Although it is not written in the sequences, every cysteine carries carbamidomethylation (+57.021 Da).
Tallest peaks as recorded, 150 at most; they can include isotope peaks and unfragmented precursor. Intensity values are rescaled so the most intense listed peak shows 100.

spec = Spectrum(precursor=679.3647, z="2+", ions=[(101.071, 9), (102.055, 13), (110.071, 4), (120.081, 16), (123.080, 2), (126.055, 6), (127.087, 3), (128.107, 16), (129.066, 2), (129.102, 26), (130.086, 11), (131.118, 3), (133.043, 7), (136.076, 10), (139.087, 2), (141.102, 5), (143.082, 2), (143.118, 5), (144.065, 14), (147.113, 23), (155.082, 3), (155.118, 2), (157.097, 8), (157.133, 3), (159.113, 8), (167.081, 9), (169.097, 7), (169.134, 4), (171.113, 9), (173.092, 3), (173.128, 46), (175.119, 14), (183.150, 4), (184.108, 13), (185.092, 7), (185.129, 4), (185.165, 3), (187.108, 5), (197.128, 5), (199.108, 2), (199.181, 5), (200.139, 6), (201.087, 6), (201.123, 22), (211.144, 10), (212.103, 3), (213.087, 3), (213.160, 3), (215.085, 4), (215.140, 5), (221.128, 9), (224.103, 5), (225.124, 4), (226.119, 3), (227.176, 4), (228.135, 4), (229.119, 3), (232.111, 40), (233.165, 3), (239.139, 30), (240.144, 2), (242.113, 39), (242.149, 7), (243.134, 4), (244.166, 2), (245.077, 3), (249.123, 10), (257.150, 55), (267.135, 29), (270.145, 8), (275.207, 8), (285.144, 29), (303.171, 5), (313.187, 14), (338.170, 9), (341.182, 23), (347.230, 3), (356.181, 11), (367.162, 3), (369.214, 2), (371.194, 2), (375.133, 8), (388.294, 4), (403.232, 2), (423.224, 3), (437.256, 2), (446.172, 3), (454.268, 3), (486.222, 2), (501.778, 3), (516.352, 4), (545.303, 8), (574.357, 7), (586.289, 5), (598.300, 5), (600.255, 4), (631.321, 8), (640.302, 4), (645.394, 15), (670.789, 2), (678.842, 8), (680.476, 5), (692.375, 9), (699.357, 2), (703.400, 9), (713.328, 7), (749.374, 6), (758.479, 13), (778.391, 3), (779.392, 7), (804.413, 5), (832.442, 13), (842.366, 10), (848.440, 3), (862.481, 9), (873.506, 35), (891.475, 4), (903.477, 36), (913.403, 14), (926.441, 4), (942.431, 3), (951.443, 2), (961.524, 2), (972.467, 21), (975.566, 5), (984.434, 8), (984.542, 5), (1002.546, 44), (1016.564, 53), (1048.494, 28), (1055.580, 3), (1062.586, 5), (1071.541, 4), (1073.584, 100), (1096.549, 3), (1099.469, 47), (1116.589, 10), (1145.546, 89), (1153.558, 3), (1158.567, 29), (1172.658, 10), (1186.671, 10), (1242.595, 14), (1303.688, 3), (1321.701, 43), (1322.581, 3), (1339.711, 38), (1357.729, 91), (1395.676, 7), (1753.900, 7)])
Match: (+42.01)-ELAEDIEQLKK
How sure: 70%
Annotated peaks: 101.071: immonium Q; 102.055: immonium E; 129.102: y1-H2O; 130.086: y1-NH3; 144.065: a1; 147.113: y1; 257.150: a2; 267.135: b2-H2O; 275.207: y2; 285.144: b2; 338.170: b3-H2O; 356.181: b3; 371.194: int. IEQ; 388.294: y3; 437.256: y7++; 486.222: int. DIEQ; 501.778: y8++; 516.352: y4; 600.255: b5; 645.394: y5; 713.328: b6; 758.479: y6; 842.366: b7; 873.506: y7; 984.542: y8-H2O; 1002.546: y8; 1055.580: y9-H2O; 1073.584: y9; 1186.671: y10; 1357.729: p

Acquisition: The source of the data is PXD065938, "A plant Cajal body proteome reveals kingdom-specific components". The analysed material came from Nicotiana benthamiana. Recorded for this sample: material: leaf nuclear fractions and isolated Cajal bodies; extract: fluorescence-activated sorted nuclei and particles, crosslink reversed; method: label-free, Orbitrap Exploris 480, top20 HCD; pooled peak list. Proteolytic enzyme: trypsin. Multiply charged fragments may be listed at their singly charged m/z, since the data were charge-deconvoluted.